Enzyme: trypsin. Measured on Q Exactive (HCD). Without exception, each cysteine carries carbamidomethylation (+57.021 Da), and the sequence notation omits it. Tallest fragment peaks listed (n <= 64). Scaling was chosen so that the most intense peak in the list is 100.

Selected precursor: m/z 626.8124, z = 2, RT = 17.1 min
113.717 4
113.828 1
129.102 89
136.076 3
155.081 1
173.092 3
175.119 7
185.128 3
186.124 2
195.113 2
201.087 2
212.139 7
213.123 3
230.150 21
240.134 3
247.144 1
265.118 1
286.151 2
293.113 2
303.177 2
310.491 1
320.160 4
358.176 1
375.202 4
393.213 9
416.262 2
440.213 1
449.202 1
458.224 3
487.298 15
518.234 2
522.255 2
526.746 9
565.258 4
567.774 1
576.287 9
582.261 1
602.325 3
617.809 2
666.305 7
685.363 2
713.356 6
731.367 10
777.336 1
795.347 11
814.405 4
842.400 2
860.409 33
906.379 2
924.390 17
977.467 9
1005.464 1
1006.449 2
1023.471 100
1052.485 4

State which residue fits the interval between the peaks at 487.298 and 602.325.
The step is 115.027; aspartate (D) has residue mass 115.027 and matches it.

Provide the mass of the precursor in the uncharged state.
Neutral mass = 2 × (m/z − 1.00728) = 1251.610 Da.

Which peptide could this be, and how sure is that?
1) TKYET[+27.9949]DAIQR | high, 90%

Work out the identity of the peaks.
y8: 1023.47
y7: 860.41
b2: 230.15
y4: 487.30
y6: 731.37
y9²⁺: 576.29
b3: 393.21
b2-H2O: 212.14
y1: 175.12
y6-H2O: 713.36
b3-H2O: 375.20
AI internal: 185.13
y5: 602.33
imm(Y): 136.08
b2-NH3: 213.12
y2-NH3: 286.15
y7-H2O: 842.40
y2: 303.18
prec-H2O²⁺: 617.81
y3: 416.26
b4: 522.26
YE internal: 293.11
y8-NH3: 1006.45
YE-CO internal: 265.12
y9-NH3²⁺: 567.77
y8-H2O: 1005.46

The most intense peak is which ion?
m/z 1023.471 corresponds to y8, i.e. the last 8 residues (YETDAIQR), charge 1+.

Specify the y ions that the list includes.
y1, y2, y3, y4, y5, y6, y7, y8 and y9.

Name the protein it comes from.
Myosin-2 (MYH2, Q9UKX2), residues 1379 to 1388; the same sequence is also encoded elsewhere (other genes: 8).